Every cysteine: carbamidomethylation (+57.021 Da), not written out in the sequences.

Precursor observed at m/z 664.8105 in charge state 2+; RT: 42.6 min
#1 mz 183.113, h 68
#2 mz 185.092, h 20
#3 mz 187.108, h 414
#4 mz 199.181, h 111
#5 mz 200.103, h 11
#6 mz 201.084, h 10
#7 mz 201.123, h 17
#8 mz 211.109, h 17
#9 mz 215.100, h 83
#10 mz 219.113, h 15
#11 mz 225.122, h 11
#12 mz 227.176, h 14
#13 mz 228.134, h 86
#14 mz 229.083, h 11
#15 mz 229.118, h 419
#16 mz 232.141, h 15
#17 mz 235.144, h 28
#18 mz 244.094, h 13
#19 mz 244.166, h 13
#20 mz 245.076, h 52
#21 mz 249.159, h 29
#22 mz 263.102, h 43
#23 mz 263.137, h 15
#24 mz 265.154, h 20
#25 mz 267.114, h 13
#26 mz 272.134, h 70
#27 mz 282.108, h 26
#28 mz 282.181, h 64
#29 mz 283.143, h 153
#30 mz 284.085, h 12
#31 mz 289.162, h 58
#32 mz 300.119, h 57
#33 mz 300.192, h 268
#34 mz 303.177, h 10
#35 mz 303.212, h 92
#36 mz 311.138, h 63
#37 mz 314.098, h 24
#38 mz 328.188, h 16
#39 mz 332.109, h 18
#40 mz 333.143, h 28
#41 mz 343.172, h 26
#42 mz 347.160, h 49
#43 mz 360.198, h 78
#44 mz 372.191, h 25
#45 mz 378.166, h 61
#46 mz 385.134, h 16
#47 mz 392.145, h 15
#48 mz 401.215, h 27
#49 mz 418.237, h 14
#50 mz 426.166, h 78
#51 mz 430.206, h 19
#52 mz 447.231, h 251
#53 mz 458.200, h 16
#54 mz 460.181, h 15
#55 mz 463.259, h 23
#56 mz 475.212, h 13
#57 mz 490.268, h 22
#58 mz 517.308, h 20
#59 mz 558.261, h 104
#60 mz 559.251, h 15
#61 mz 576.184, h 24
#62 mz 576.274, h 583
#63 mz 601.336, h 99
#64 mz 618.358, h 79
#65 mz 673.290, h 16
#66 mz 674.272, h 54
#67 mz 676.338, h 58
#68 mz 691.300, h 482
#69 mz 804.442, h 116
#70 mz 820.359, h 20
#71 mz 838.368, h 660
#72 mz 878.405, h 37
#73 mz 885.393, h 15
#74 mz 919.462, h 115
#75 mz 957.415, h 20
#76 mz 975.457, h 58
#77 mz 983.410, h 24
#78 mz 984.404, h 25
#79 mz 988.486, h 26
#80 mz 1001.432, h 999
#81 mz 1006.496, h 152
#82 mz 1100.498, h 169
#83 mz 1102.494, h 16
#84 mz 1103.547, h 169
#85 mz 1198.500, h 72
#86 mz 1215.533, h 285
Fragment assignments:
mz,ion
232.141,y2
289.162,y3
360.198,y4
447.231,y5
576.274,y6
691.300,y7
838.368,y8
1001.432,y9
1100.498,y10
1215.533,y11
229.118,b2
328.188,b3
272.134,y3-NH3
343.172,y4-NH3
430.206,y5-NH3
558.261,y6-H2O
559.251,y6-NH3
673.290,y7-H2O
674.272,y7-NH3
820.359,y8-H2O
984.404,y9-NH3
1198.500,y11-NH3
211.109,b2-H2O
201.123,a2
300.192,a3
235.144,internal VY-CO
245.076,internal DE
263.102,internal FD
263.137,internal VY
283.143,internal YF-CO
311.138,internal YF
314.098,internal DES-H2O
332.109,internal DES
378.166,internal N[Deamidated]VY
392.145,internal FDE
426.166,internal YFD
Proposed sequence: IN[Deamidated]VYFDESAGGR [firm, 99%]
PTMs: deamidation on N2; Molecular formula: C58H85N15O21; Theoretical neutral mass: 1327.6044 Da; Share of listed intensity explained: 68%; Cleavages seen: 10 of 11; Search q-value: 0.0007; Observed mass: 1327.606 Da; Residues the ladder does not order: G11-R12

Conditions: Species: Leishmania mexicana MHOM/GT/2001/U1103. Promastigotes extracted with 1% octylglucoside, then 1M NaCl; flagellar skeletons purified by sucrose gradient centrifugation; FASP tryptic digestion; LC-MS/MS on Q Exactive; label-free quantitation (SINQ). Sample details: strain: MHOM/GT/2001/U1103 Cas9 T7; material: flagellar skeletons (axonemes) of promastigotes; genotype: parental (Cas9 T7); extract: detergent- and salt-insoluble flagellar skeleton fraction. The proteins were cleaved with trypsin. Data were collected with HCD fragmentation on Q Exactive.